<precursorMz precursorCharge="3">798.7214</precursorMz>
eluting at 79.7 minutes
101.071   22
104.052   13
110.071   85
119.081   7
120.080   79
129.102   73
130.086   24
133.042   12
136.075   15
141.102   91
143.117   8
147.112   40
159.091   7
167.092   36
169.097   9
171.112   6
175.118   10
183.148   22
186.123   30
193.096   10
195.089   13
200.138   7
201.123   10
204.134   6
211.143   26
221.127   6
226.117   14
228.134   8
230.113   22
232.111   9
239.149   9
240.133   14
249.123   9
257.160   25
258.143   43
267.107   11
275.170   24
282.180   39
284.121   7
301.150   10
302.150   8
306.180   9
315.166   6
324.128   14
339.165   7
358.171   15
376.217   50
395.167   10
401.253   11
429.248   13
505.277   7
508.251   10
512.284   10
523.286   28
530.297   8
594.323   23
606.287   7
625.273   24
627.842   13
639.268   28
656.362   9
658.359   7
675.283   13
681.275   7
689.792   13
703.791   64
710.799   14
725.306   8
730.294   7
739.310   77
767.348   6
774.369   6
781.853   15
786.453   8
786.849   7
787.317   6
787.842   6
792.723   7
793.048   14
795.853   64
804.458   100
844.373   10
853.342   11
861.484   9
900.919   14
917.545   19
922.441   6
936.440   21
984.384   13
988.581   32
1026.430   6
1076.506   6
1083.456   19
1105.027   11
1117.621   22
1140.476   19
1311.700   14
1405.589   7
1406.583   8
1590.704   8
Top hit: K[+57.0215]GDTFSC[+57.0215]MVGHEALPLAFTQK
Match confidence: 65%
Alternatives: [+57.0215]-KGDTFSC[+57.0215]MVGHEALPLAFTQK - 10%
Localization is not certain.
Peaks accounted for (first sequence): 101.071 is Q immonium | 104.052 is M immonium | 110.071 is H immonium | 120.080 is F immonium | 129.102 is y1-H2O | 130.086 is y1-NH3 | 133.042 is C(cam) immonium | 147.112 is y1 | 167.092 is internal GH-CO | 183.148 is internal LP-CO | 195.089 is internal GH | 211.143 is internal LP | 221.127 is internal TF-CO | 226.117 is b2-NH3 | 230.113 is b4++ | 249.123 is internal TF | 257.160 is y2-H2O | 258.143 is y2-NH3 | 267.107 is internal HE | 275.170 is y2 | 282.180 is internal ALP | 324.128 is internal GHE | 358.171 is b3 | 376.217 is y3 | 395.167 is internal GHEA | 429.248 is internal PLAF | 505.277 is y4-H2O | 523.286 is y4 | 530.297 is internal PLAFT | 594.323 is y5 | 606.287 is b5 | 627.842 is y11++ | 639.268 is b11++ | 656.362 is y12++ | 703.791 is b12++ | 739.310 is b13++ | 786.453 is y7-H2O | 786.849 is b14-H2O++ | 792.723 is prec-H2O+++ | 793.048 is prec-NH3+++ | 795.853 is b14++ | 804.458 is y7 | 844.373 is b15++ | 853.342 is b7 | 900.919 is b16++ | 917.545 is y8 | 936.440 is b17++ | 984.384 is b8 | 988.581 is y9 | 1076.506 is y19++ | 1083.456 is b9 | 1105.027 is y20++ | 1117.621 is y10 | 1140.476 is b10 | 1311.700 is y12 | 1406.583 is b12 | 1590.704 is b14

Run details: Species listed for the study: Mycobacterium tuberculosis and Homo sapiens. The sample: extract: FASP tryptic digest. Proteins were cut into peptides with trypsin. Which instrument and fragmentation? Q Exactive and HCD.